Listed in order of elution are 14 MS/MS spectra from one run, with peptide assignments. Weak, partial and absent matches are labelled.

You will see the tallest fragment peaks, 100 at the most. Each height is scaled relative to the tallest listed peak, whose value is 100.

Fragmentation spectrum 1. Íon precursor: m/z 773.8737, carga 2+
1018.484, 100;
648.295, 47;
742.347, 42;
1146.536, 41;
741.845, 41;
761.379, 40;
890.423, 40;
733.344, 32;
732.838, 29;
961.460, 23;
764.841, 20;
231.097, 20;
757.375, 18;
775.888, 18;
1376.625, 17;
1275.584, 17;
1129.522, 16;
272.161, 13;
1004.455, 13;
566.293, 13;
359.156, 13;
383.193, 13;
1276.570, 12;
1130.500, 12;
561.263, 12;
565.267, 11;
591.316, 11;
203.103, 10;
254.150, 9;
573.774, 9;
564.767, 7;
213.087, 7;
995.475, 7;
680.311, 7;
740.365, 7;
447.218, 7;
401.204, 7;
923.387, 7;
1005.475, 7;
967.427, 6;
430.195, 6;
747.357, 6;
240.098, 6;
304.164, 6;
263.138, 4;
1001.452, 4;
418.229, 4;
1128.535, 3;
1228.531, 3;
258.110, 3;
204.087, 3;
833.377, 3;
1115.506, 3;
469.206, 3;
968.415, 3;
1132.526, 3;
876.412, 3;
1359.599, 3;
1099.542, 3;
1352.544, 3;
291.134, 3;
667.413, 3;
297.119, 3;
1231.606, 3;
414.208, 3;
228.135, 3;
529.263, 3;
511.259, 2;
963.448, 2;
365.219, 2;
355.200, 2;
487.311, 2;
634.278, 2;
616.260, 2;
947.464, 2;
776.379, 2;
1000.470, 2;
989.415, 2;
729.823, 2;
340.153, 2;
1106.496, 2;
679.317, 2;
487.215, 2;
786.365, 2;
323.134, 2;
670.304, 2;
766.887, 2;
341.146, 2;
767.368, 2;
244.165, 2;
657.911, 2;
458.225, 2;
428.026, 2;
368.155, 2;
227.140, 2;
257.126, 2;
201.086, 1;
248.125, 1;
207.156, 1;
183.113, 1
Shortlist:
- AVTEQGAELSNE[Methyl]ER 0.85
Interpreted peaks: 304.164: y2 | 447.218: y3 | 561.263: y4 | 648.295: y5 | 761.379: y6 | 890.423: y7 | 961.460: y8 | 1018.484: y9 | 1146.536: y10 | 573.774: y10^2 | 1275.584: y11 | 1376.625: y12 | 272.161: b3 | 401.204: b4 | 529.263: b5 | 786.365: b8 | 430.195: y3-NH3 | 1000.470: y9-H2O | 1001.452: y9-NH3 | 1128.535: y10-H2O | 1129.522: y10-NH3 | 564.767: y10-H2O^2 | 1359.599: y12-NH3 | 680.311: y12-NH3^2 | 254.150: b3-H2O | 383.193: b4-H2O | 244.165: a3 | 201.086: int. AE | 203.103: int. TE-CO | 213.087: int. TE-H2O | 231.097: int. TE | 240.098: int. EQ-H2O | 257.126: int. QGA | 258.110: int. EQ | 341.146: int. TEQ-H2O | 359.156: int. TEQ | 458.225: int. VTEQ

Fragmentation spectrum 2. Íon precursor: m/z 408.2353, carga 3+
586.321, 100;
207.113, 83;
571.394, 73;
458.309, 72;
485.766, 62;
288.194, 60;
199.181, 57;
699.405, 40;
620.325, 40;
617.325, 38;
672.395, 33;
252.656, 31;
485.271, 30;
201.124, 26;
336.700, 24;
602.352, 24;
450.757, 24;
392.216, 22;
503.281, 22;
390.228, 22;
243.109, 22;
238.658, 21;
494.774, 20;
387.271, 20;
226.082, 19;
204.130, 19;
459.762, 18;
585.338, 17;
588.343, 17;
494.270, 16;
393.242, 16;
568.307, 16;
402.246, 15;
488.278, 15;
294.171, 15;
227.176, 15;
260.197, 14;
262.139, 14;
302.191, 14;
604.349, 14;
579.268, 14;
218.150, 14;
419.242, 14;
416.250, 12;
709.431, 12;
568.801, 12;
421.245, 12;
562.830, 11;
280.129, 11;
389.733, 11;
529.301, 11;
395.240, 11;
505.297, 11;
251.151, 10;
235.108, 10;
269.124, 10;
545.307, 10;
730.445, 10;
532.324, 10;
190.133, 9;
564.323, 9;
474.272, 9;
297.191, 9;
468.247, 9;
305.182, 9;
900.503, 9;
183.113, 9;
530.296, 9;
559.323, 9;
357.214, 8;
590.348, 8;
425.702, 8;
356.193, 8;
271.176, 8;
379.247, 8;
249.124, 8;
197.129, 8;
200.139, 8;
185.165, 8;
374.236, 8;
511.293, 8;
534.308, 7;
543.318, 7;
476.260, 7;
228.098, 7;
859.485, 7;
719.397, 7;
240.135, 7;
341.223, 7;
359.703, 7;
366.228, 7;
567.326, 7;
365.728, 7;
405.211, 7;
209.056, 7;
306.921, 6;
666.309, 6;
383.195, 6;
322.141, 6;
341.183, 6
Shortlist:
- HRLPVS[Formyl]LSSAK 0.90
Interpreted peaks: 218.150: y2 | 305.182: y3 | 392.216: y4 | 505.297: y5 | 620.325: y6 | 719.397: y7 | 543.318: y10^2 | 294.171: b2 | 204.130: b3^2 | 252.656: b4^2 | 302.191: b5^2 | 359.703: b6^2 | 416.250: b7^2 | 459.762: b8^2 | 503.281: b9^2 | 200.139: y2-H2O | 201.124: y2-NH3 | 488.278: y5-NH3 | 534.308: y10-H2O^2 | 390.228: b3-NH3 | 900.503: b8-H2O | 450.757: b8-H2O^2 | 494.270: b9-H2O^2 | 494.774: b9-NH3^2

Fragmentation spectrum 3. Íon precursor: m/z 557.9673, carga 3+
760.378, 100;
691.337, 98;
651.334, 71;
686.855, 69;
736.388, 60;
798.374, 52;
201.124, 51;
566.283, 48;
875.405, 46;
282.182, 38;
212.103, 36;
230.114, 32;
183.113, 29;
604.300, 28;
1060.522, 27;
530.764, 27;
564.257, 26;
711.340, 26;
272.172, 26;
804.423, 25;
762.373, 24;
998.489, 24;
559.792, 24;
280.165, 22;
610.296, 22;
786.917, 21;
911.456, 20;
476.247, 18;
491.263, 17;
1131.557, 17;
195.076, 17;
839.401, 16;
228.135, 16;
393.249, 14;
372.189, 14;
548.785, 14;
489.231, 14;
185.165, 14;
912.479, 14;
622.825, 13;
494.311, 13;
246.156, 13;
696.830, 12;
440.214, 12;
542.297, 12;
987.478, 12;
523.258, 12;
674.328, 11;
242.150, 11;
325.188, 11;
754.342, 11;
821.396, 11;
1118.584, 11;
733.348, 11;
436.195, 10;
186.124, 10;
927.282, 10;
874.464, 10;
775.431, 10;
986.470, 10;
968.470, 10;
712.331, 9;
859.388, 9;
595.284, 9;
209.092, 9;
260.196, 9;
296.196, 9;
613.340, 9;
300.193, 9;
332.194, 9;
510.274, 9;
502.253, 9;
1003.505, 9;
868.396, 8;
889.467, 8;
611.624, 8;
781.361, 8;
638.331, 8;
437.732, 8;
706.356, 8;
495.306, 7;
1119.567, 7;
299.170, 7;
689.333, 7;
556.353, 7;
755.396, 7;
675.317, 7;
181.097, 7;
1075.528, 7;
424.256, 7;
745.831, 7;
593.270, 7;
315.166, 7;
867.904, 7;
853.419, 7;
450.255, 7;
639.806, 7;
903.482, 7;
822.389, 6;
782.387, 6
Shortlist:
- VTVAGLAGKDPVQC[Carbamidomethyl]SR[Methyl] 0.85
Interpreted peaks: 436.195: y3 | 564.257: y4 | 760.378: y6 | 875.405: y7 | 1003.505: y8 | 502.253: y8^2 | 1060.522: y9 | 530.764: y9^2 | 1131.557: y10 | 566.283: y10^2 | 622.825: y11^2 | 651.334: y12^2 | 686.855: y13^2 | 736.388: y14^2 | 491.263: y14^3 | 786.917: y15^2 | 201.124: b2 | 300.193: b3 | 986.470: y8-NH3 | 183.113: b2-H2O | 282.182: b3-H2O | 228.135: int. VAG | 242.150: int. AGL | 299.170: int. GLAG | 325.188: int. PVQ | 372.189: int. AGKD | 440.214: int. DPVQ | 987.478: y8-NH3 iso1

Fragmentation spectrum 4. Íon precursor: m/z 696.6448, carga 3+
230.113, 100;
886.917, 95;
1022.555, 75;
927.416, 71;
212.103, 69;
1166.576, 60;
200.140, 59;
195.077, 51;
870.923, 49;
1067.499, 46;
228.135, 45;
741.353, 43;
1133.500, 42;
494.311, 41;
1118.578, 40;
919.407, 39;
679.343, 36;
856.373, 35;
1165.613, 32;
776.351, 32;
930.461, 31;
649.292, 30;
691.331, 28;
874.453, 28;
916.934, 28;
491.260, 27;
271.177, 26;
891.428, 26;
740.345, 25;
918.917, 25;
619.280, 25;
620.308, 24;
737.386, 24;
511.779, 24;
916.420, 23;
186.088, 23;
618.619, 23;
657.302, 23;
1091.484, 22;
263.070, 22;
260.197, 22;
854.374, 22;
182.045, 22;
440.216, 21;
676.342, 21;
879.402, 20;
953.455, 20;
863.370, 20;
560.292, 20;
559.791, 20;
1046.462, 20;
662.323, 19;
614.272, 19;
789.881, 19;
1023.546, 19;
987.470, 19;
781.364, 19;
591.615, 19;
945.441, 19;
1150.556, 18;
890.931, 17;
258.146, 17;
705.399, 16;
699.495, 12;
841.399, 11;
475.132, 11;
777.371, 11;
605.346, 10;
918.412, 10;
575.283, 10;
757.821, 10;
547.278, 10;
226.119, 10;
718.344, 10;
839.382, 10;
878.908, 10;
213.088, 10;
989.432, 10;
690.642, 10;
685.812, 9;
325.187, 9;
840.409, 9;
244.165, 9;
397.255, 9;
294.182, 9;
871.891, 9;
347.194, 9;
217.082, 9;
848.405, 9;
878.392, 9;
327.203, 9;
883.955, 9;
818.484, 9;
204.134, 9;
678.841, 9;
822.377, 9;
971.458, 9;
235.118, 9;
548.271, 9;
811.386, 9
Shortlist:
- C[Carbamidomethyl]M[Oxidation]TTVSW[Oxidation]DGDKLQC[Carbamidomethyl]VQK 0.30
Interpreted peaks: 662.323: y5 | 740.345: y12^2 | 789.881: y13^2 | 840.409: y14^2 | 890.931: y15^2 | 258.146: y2-NH3 | 781.364: y13-NH3^2 | 690.642: p-H2O^3 | 891.428: y15^2 iso1

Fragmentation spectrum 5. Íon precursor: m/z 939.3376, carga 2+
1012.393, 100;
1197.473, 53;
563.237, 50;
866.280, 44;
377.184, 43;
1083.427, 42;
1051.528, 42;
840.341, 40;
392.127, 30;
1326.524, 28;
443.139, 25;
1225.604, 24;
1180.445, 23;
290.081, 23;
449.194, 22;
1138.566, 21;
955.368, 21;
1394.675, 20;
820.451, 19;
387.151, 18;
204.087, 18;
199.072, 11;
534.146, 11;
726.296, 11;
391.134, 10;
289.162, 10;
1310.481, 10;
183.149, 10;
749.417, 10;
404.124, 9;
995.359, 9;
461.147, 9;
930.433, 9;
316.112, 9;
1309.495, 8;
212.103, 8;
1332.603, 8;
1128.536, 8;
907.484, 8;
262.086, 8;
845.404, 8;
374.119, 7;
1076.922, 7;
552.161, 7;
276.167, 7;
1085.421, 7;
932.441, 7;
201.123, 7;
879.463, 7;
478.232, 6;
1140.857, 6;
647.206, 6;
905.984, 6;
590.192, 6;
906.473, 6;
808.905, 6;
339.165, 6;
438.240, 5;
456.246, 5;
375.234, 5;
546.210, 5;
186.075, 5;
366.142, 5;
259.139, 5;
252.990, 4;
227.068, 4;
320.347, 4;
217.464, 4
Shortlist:
- C[Pyro-carbamidomethyl]FTC[Carbamidomethyl]ENAGDNYNC[Carbamidomethyl]NR 0.70
Interpreted peaks: 289.162: y2 | 449.194: y3 | 563.237: y4 | 726.296: y5 | 840.341: y6 | 955.368: y7 | 1012.393: y8 | 1083.427: y9 | 1197.473: y10 | 1326.524: y11 | 392.127: b3 | 552.161: b4 | 866.280: b7 | 546.210: y4-NH3 | 995.359: y8-NH3 | 1180.445: y10-NH3 | 1309.495: y11-NH3 | 374.119: b3-H2O | 534.146: b4-H2O | 262.086: int. TC[Carbamidomethyl] | 290.081: int. C[Carbamidomethyl]E | 404.124: int. C[Carbamidomethyl]EN

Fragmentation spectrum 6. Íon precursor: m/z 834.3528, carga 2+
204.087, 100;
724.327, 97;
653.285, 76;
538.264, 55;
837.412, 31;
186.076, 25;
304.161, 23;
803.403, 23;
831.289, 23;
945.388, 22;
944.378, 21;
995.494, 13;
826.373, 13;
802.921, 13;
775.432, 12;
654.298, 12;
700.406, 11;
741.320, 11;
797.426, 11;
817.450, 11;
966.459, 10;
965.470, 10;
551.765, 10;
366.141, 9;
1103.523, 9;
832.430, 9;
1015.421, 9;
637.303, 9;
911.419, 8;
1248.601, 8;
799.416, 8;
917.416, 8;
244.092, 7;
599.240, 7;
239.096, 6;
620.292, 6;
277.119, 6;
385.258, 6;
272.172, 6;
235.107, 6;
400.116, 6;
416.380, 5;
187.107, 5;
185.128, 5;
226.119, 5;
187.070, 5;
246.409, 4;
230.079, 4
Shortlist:
- GELDC[Trioxidation]HQLADSFRE 0.85
Interpreted peaks: 304.161: y2 | 538.264: y4 | 653.285: y5 | 724.327: y6 | 837.412: y7 | 965.470: y8 | 551.765: y9^2 | 741.320: y12^2 | 187.070: b2 | 831.289: b7 | 944.378: b8 | 1015.421: b9 | 185.128: int. LA | 235.107: int. SF | 945.388: b8 iso1

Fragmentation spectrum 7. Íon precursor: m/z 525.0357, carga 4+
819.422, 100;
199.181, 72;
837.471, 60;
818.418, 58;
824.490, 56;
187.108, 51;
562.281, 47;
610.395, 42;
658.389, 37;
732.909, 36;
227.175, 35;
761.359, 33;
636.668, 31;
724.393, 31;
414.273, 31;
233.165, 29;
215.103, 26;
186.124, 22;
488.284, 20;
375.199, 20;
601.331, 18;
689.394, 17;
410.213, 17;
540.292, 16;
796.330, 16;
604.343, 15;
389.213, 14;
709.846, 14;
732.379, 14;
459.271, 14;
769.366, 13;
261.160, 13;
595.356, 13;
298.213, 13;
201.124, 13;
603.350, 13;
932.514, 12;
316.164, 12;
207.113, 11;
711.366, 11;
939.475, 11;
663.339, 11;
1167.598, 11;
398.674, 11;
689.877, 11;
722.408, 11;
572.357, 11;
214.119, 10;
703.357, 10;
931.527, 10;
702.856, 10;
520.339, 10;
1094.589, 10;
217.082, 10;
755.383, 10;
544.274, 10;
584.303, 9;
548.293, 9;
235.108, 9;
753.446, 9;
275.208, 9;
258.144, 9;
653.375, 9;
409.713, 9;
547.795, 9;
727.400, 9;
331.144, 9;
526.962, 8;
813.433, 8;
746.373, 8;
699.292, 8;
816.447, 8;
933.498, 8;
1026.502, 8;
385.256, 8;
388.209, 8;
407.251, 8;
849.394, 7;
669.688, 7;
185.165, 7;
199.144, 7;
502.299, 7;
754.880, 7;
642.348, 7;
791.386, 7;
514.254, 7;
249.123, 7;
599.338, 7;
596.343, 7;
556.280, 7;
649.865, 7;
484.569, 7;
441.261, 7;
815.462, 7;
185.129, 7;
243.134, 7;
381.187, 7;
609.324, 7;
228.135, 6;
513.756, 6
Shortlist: unassigned

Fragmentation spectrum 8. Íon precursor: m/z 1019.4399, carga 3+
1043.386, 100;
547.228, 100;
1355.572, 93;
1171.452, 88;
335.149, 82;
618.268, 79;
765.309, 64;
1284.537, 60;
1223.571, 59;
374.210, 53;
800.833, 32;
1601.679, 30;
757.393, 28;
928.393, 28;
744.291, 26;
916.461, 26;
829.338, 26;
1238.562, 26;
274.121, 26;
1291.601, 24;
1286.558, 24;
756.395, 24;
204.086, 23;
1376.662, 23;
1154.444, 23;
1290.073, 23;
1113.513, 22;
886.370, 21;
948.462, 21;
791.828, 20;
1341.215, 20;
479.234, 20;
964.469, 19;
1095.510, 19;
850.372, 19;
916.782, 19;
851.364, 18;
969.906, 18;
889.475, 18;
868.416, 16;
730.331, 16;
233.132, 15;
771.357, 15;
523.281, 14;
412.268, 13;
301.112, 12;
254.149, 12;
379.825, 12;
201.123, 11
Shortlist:
- LC[Carbamidomethyl]ADQEC[Carbamidomethyl]SHPISMAVALQDYM[Oxidation]APDC[Carbamidomethyl]R isolated at M+2 0.90
Interpreted peaks: 335.149: y2 | 547.228: y4 | 618.268: y5 | 765.309: y6 | 1043.386: y8 | 1171.452: y9 | 1284.537: y10 | 1355.572: y11 | 274.121: b2 | 800.833: b14^2 | 850.372: b15^2 | 1154.444: y9-NH3 | 791.828: b14-H2O^2 | 201.123: int. IS

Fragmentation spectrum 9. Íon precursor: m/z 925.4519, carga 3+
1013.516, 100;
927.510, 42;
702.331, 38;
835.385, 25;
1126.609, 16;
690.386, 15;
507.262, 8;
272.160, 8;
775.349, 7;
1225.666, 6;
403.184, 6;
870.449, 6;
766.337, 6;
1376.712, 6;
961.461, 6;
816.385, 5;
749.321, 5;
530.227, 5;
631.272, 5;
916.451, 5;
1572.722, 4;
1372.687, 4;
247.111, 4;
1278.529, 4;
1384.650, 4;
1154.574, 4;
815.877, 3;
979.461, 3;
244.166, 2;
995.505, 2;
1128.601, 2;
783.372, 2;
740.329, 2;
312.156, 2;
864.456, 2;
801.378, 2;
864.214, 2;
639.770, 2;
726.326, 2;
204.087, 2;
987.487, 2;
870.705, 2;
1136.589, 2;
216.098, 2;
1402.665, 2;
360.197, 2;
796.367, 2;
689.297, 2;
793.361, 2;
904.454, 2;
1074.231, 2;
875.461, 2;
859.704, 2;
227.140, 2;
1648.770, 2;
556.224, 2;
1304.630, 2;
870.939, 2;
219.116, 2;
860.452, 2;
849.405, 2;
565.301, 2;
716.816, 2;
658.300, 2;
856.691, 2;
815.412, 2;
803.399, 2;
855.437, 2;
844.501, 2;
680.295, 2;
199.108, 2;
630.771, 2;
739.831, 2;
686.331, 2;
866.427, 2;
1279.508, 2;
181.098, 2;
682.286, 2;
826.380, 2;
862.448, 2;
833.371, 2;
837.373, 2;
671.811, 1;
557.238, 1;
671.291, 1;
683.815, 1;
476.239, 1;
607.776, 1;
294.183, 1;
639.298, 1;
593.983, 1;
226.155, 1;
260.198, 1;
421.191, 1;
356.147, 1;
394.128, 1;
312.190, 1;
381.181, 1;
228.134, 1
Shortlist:
- VATPVDW[Dioxidation]KDGDSVM[Oxidation]VLPTIPEEEAK 0.40
Interpreted peaks: 476.239: y4 | 702.331: y6 | 815.412: y7 | 916.451: y8 | 1013.516: y9 | 507.262: y9^2 | 1126.609: y10 | 1225.666: y11 | 1372.687: y12 | 987.487: y18^2 | 272.160: b3 | 801.378: b7 | 1402.665: b13 | 775.349: b14^2 | 1648.770: b15 | 995.505: y9-H2O | 565.301: b6-H2O | 783.372: b7-H2O | 1384.650: b13-H2O | 766.337: b14-H2O^2 | 815.877: b15-H2O^2 | 244.166: a3 | 181.098: int. TP-H2O | 199.108: int. TP | 219.116: int. VM[Oxidation]-CO | 247.111: int. VM[Oxidation] | 294.183: int. LPT-H2O | 312.156: int. PVD | 312.190: int. LPT | 356.147: int. PEE | 360.197: int. M[Oxidation]VL | 530.227: int. PVDW[Dioxidation] | 556.224: int. PEEEA

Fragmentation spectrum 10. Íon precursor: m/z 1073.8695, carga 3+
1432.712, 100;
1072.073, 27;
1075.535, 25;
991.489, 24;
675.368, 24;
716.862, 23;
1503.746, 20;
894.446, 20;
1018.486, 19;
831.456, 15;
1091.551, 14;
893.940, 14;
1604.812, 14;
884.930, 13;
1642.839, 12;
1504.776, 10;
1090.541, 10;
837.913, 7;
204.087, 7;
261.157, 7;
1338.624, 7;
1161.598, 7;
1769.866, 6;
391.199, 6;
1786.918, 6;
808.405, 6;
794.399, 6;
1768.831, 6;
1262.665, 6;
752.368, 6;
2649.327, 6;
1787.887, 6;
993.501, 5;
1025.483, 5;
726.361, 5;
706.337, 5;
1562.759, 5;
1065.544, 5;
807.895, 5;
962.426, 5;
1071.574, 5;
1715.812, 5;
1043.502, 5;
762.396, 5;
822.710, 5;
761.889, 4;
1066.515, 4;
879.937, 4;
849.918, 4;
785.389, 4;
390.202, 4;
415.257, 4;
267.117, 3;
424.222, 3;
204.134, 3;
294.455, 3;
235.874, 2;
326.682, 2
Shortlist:
- M[Oxidation]FKGPEKDIEFIYTAPSSAVC[Carbamidomethyl]GVSLDVGGK isolated at M+1 0.85
- MFKGP[Oxidation]EKDIEFIYTAPSSAVC[Carbamidomethyl]GVSLDVGGK isolated at M+1 0.05
Interpreted peaks for the leading candidate: 204.134: y2 | 261.157: y3 | 675.368: y7 | 831.456: y9 | 991.489: y10 | 1090.541: y11 | 1161.598: y12 | 1432.712: y15 | 716.862: y15^2 | 1503.746: y16 | 752.368: y16^2 | 1604.812: y17 | 706.337: b6 | 1338.624: b11 | 726.361: b12^2 | 807.895: b13^2 | 1715.812: b14 | 893.940: b15^2 | 794.399: y17-NH3^2 | 849.918: b14-NH3^2 | 1768.831: b15-H2O | 1769.866: b15-NH3 | 884.930: b15-H2O^2 | 267.117: a2 | 390.202: int. IEF | 424.222: int. FIY | 894.446: b15^2 iso1 | 1091.551: y11 iso1

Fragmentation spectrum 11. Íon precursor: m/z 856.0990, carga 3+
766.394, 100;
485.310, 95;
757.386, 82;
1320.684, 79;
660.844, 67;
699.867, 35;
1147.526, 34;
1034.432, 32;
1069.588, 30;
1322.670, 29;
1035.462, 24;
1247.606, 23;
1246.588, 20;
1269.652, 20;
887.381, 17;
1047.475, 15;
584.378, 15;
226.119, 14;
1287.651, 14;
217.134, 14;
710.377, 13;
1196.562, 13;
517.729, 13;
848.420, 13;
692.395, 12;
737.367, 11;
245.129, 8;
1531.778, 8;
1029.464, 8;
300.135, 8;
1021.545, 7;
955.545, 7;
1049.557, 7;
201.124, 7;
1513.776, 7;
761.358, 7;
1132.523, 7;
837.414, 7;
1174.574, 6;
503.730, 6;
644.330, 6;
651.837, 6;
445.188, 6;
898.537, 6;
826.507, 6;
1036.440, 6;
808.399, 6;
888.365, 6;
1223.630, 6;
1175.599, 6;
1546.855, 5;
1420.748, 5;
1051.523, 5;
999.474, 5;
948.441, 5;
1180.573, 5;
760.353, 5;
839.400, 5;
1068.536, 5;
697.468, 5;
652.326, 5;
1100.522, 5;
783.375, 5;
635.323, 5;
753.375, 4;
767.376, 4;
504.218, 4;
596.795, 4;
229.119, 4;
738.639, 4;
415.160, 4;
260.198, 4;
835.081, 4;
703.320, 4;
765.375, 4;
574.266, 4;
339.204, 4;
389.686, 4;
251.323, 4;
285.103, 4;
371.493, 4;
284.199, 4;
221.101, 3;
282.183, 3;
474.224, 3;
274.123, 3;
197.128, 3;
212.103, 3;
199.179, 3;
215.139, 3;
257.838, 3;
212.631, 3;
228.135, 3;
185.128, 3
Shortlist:
- M[Oxidation]HITLC[Carbamidomethyl]DFIVPW[Oxidation]DTLSTTQKK 0.35
Interpreted peaks: 692.395: y6 | 1021.545: y9 | 1223.630: y10 | 1320.684: y11 | 660.844: y11^2 | 710.377: y12^2 | 285.103: b2 | 887.381: b7 | 1034.432: b8 | 517.729: b8^2 | 1147.526: b9 | 574.266: b9^2 | 1246.588: b10 | 651.837: y11-H2O^2 | 652.326: y11-NH3^2 | 221.101: b2-CH4SO | 415.160: int. PW[Oxidation]D

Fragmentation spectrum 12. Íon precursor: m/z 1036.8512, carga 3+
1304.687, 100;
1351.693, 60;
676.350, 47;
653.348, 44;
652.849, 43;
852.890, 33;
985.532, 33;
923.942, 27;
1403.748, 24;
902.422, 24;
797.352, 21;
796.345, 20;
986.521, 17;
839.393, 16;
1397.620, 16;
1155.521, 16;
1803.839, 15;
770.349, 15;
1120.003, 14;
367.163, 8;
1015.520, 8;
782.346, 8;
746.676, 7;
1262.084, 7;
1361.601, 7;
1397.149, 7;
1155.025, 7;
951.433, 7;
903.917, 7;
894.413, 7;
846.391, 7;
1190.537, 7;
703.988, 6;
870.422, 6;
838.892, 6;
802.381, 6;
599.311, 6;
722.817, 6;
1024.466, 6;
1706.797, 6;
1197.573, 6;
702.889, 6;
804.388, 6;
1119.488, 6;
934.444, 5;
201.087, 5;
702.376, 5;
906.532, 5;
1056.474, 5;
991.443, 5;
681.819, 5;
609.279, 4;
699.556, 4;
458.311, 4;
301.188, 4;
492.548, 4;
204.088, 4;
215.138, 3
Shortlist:
- AEGDGKM[Oxidation]HITLC[Carbamidomethyl]DFIVPWDTLSTTQKK isolated at M+1 0.90
Interpreted peaks: 906.532: y8 | 1304.687: y11 | 652.849: y11^2 | 1403.748: y12 | 702.376: y12^2 | 201.087: b2 | 1056.474: b10 | 722.817: b13^2 | 796.345: b14^2 | 852.890: b15^2 | 1803.839: b16 | 902.422: b16^2 | 653.348: y11^2 iso1

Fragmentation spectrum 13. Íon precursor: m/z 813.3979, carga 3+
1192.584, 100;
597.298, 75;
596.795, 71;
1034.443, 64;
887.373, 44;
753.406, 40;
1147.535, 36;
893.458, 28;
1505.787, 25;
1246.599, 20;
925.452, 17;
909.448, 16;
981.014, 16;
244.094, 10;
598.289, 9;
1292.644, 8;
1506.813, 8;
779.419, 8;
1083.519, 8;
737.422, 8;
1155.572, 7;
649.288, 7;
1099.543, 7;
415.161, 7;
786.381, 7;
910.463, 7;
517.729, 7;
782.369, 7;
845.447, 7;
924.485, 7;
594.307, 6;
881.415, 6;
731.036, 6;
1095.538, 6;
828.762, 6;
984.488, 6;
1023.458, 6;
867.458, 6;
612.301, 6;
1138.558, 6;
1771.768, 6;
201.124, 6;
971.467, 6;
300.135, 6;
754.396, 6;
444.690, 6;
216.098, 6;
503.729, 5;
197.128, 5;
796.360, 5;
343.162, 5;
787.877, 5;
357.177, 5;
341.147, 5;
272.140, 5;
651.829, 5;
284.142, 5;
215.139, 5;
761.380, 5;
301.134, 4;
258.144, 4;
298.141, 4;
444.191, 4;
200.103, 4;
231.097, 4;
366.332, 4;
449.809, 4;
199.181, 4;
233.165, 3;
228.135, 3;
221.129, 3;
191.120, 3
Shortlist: none found

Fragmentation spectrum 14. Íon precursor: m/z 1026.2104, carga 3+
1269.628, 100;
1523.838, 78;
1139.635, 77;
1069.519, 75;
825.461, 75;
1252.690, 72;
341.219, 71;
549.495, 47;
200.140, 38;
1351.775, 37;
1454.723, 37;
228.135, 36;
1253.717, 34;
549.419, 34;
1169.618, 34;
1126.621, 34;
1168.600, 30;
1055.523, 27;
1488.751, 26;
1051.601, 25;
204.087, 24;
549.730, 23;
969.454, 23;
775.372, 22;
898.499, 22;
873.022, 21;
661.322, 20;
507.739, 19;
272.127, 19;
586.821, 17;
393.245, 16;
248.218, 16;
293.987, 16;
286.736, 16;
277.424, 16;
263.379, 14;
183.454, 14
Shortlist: unknown

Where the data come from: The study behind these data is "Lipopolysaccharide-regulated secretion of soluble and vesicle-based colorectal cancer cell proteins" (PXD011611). The sample was sourced from Homo sapiens. Peptides were generated by digestion with trypsin. The instrument in this experiment was Q Exactive; ions were fragmented by HCD.